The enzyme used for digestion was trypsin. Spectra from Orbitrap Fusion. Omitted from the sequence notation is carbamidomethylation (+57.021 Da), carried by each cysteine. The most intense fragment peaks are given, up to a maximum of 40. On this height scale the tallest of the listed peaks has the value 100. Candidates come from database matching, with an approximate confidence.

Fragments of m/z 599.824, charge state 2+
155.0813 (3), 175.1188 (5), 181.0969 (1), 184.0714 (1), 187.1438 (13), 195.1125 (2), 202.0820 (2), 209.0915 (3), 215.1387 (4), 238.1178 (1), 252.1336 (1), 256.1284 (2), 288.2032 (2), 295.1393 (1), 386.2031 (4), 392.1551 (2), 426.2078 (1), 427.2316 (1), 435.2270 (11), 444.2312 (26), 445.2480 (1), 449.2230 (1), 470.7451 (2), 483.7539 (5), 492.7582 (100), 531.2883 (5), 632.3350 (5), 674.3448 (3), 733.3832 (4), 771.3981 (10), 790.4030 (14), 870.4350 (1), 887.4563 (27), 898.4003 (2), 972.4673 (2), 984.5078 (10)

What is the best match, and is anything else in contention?
1) TLPPGTTSPTAR (confidence 0.99)

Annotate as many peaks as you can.
175.1188  y1+
531.2883  y5+
632.3350  y6+
733.3832  y7+
790.4030  y8+
887.4563  y9+
444.2312  y9++
984.5078  y10+
492.7582  y10++
215.1387  b2+
427.2316  y4-NH3+
870.4350  y9-NH3+
435.2270  y9-H2O++
483.7539  y10-H2O++
187.1438  a2+
155.0813  internal PG
195.1125  internal PP
238.1178  internal PGT-H2O
252.1336  internal PPG
256.1284  internal PGT

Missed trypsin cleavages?
No missed cleavages.